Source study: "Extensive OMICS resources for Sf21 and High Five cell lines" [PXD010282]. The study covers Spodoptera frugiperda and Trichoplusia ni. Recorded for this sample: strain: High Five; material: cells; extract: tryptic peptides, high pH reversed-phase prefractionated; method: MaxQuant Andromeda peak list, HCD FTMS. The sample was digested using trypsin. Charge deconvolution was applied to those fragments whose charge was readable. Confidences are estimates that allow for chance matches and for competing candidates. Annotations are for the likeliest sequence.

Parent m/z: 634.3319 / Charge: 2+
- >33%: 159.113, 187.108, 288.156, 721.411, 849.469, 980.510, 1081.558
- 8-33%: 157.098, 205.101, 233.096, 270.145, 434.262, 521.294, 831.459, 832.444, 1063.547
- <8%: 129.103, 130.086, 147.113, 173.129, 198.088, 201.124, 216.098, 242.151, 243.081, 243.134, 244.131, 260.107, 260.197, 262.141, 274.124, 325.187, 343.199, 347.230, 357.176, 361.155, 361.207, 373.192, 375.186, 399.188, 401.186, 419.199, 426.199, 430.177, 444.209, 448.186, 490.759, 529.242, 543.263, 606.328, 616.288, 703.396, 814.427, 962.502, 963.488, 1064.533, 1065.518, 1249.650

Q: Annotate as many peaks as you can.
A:
m/z 1081.558: y(10)
m/z 849.469: y(8)
m/z 159.113: a(2)
m/z 721.411: y(7)
m/z 980.510: y(9)
m/z 187.108: b(2)
m/z 288.156: b(3)
m/z 521.294: y(5)
m/z 832.444: y(8)-NH3
m/z 205.101: internal-TM-CO
m/z 831.459: y(8)-H2O
m/z 270.145: b(3)-H2O
m/z 434.262: y(4)
m/z 1063.547: y(10)-H2O
m/z 233.096: internal-TM
m/z 1064.533: y(10)-NH3
m/z 401.186: b(4)-H2O
m/z 361.155: internal-TMQ
m/z 260.107: internal-MQ
m/z 147.113: y(1)
m/z 347.230: y(3)
m/z 260.197: y(2)
m/z 201.124: internal-VT
m/z 963.488: y(9)-NH3
m/z 129.103: y(1)-H2O
m/z 490.759: y(9)^2
m/z 448.186: internal-TMQS
m/z 703.396: y(7)-H2O
m/z 962.502: y(9)-H2O
m/z 216.098: internal-QS
m/z 130.086: y(1)-NH3
m/z 419.199: b(4)
m/z 173.129: internal-VT-CO
m/z 529.242: b(5)-H2O
m/z 198.088: internal-QS-H2O
m/z 361.207: y(7)^2
m/z 375.186: internal-SISS

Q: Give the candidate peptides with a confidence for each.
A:
* SVTMQSISSSLK (very strong)

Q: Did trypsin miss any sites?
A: None present.

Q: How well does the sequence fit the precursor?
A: Calculation gives m/z 634.3318, hence an error of +0.2 ppm.